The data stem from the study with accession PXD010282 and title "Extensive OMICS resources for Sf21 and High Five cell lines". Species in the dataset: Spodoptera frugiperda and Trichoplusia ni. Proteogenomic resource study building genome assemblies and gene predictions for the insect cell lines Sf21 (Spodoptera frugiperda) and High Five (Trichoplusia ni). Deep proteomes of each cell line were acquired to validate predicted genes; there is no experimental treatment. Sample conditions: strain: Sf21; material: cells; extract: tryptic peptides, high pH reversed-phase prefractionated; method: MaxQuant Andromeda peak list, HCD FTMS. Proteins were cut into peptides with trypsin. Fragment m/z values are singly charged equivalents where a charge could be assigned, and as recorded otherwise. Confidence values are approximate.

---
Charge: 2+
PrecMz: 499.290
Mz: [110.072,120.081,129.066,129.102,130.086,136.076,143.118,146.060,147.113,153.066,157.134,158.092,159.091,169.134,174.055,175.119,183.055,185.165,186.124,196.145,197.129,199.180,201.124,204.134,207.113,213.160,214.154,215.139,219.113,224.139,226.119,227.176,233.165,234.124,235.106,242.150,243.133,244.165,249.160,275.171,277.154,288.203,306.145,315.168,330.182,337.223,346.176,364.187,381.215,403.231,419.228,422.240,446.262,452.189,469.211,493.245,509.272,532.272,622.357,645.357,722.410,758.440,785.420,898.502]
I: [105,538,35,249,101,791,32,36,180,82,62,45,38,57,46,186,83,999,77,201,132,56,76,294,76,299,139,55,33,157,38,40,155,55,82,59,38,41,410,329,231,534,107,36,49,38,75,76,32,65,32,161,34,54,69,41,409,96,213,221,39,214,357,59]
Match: VLYISFAGK
Chance of being right: 0.99
Modifications: none; Intensity explained: 65%; Source protein: Leukocyte receptor cluster member 8 homolog (LOC118269540, A0A2H1W923); Residues: 229-237; Protein's organism: Spodoptera frugiperda; Neutral mass: 996.565 Da; Order not fixed by the main ion series: none
Explained peaks: a2 = 185.165; Imm-Y = 136.076; Imm-F = 120.081; int(LY-28) = 249.160; y5 = 509.272; y7 = 785.420; y3 = 275.171; b2 = 213.160; y2 = 204.134; y1-18 = 129.102; int(LY) = 277.154; y6 = 622.357; y1 = 147.113; y4 = 422.240; int(SFA) = 306.145; y1-17 = 130.086; int(SF) = 235.106; y2-18 = 186.124; int(IS) = 201.124; int(YIS) = 364.187; int(SF-28) = 207.113; int(YIS-18) = 346.176; y8 = 898.502; int(AG) = 129.066; int(FA) = 219.113; int(ISFA) = 419.228